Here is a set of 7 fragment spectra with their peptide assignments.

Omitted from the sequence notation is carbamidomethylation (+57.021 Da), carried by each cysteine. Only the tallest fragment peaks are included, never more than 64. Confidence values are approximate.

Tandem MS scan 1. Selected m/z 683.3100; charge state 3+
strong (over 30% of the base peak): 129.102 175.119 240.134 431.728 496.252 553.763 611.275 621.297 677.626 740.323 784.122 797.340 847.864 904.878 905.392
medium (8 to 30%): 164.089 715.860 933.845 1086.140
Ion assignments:
  175.119 y1
  240.134 b2
  431.728 y7++
  496.252 y8++
  553.763 y9++
  611.275 y10++
  677.626 prec-NH3+++
  740.323 y12++
  797.340 y13++
  847.864 y14++
  904.878 y15++
Hits: {"[-17.0265]-QKNTNEEDDEVREAMTR": "highly likely, 90%"}
Mods: cyclisation to pyroglutamate on the N-terminus | Chemical formula: C80H130N26O35S | Cleavages seen: 9 of 16 | Species: Homo sapiens

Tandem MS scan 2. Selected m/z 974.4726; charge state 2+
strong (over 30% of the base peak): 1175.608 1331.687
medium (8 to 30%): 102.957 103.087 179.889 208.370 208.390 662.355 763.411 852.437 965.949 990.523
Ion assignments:
  662.355 y6
  763.411 y7
  852.437 y18++
  965.949 prec-NH3++
  990.523 y9
  1175.608 y12
  1331.687 y14
Hits: {"EDGSEVGVGGAQVTGSNTRK": "highly likely, 90%"}
Mods: none | Chemical formula: C77H130N26O33 | Cleavages seen: 6 of 19 | Species: Homo sapiens

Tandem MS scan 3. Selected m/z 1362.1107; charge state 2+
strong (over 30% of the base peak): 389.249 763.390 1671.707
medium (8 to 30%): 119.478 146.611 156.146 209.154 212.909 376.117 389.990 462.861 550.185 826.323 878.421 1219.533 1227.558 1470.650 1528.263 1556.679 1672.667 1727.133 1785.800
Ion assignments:
  376.117 internal-DEM
  389.249 y3
  763.390 y7
  826.323 b7
  878.421 y8
  1227.558 y10
  1556.679 y14
  1671.707 y15
Hits: {"LSSDEMYLLDSGGQYWDGTTDITR": "highly likely, 90%"}
Mods: none | Chemical formula: C117H175N29O44S | Cleavages seen: 7 of 23 | Species: Homo sapiens

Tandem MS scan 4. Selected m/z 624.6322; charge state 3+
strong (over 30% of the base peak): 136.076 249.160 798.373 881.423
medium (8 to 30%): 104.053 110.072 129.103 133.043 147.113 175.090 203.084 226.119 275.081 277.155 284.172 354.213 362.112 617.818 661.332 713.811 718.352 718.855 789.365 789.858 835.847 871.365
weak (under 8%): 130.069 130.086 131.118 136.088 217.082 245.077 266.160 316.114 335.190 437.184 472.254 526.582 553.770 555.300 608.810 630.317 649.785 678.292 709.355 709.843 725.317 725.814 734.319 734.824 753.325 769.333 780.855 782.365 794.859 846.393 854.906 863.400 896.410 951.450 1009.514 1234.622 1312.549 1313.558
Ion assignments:
  110.072 imm(H)
  129.103 y1-H2O
  130.086 y1-NH3
  133.043 imm(C(cam))
  136.076 imm(Y)
  147.113 y1
  226.119 internal-PQ
  249.160 a2
  266.160 y2-H2O
  275.081 internal-CN
  277.155 b2
  284.172 y2
  354.213 internal-PQK
  362.112 internal-CNS
  437.184 b3
  555.300 y4
  608.810 y10-H2O++
  617.818 y10++
  661.332 y11++
  709.355 y12-H2O++
  709.843 y12-NH3++
  718.352 y12++
  718.855 y12++ iso1
  789.365 y13-H2O++
  789.858 y13-NH3++
  794.859 b13++
  798.373 y13++
  846.393 y14-NH3++
  854.906 y14++
  863.400 b14++
  881.423 y7
  1009.514 y8
  1234.622 y10
Hits: {"YLCNSPQKPNDRDHK": "almost certain, 99%"}
Mods: only the fixed ones | Chemical formula: C78H122N26O26S | Cleavages seen: 10 of 14 | Species: Homo sapiens

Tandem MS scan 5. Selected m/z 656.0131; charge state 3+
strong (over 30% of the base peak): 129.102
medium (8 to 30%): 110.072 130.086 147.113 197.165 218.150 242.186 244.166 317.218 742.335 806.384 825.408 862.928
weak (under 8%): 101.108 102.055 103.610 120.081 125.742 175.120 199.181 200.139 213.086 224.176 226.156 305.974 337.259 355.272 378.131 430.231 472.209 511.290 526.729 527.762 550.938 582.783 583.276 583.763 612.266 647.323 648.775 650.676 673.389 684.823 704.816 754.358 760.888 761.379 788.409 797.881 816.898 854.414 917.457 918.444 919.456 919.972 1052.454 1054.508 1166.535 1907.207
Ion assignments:
  101.108 a1
  102.055 imm(E)
  110.072 imm(H)
  129.102 y1-H2O
  130.086 y1-NH3
  147.113 y1
  200.139 y2-H2O
  218.150 y2
  224.176 b2-H2O
  242.186 b2
  317.218 y3
  337.259 b3-H2O
  355.272 b3
  527.762 y9++
  582.783 y10-H2O++
  583.276 y10-NH3++
  647.323 b11++
  673.389 y6
  684.823 y12++
  742.335 y13++
  760.888 b13++
  788.409 y7
  806.384 y14++
  816.898 b14-NH3++
  825.408 b14++
  854.414 y15-NH3++
  862.928 y15++
  917.457 y8
  919.456 y16++
  1054.508 y9
Hits: {"KIIKDGEQHEDLNEVAK": "almost certain, 99%"}
Mods: none | Chemical formula: C84H140N24O30 | Cleavages seen: 13 of 16 | Species: Homo sapiens

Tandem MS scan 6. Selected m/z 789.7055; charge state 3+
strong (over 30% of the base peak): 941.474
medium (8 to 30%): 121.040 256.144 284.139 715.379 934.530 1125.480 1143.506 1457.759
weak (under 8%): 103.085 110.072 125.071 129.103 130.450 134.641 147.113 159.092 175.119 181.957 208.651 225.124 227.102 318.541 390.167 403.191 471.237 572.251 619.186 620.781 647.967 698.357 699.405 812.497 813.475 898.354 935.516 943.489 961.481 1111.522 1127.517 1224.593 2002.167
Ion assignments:
  159.092 imm(W)
  175.119 y1
  227.102 internal-PE
  256.144 internal-PW-CO
  284.139 internal-PW
  390.167 internal-PEY
  471.237 y7++
  572.251 b12++
  620.781 b13++
  698.357 y5-NH3
  715.379 y5
  941.474 y7
  961.481 y16++
  1143.506 b12
  1224.593 y9
Hits: {"EGSGDGGRAELNPWPEYIYTR": "highly likely, 90%"}
Mods: none | Chemical formula: C104H151N29O35 | Cleavages seen: 6 of 20 | Species: Homo sapiens

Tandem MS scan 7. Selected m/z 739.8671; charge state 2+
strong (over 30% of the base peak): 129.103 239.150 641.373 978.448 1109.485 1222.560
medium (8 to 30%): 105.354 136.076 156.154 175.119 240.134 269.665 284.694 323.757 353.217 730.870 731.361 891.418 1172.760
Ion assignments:
  175.119 y1
  239.150 b2-H2O
  240.134 b2-NH3
  353.217 b3-NH3
  730.870 prec-H2O++
  731.361 prec-NH3++
  891.418 y8
  978.448 y9
  1109.485 y10
  1222.560 y11
Hits: {"QKLMSSGNEESLR": "highly likely, 90%"}
Mods: none | Chemical formula: C59H103N19O23S | Cleavages seen: 5 of 12 | Species: Homo sapiens

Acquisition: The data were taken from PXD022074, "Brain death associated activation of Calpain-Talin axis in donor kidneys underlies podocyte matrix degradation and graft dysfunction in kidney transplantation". Sample source (organism): Homo sapiens. Biopsies homogenised in RIPA with inhibitors; pools of five per outcome separated by SDS-PAGE, lanes cut into horizontal slices, in-gel reduction, alkylation and trypsin digestion; nano-UHPLC-MS/MS on Q Exactive HF, label-free. The protease used was trypsin. What were the spectra measured on? Q Exactive HF.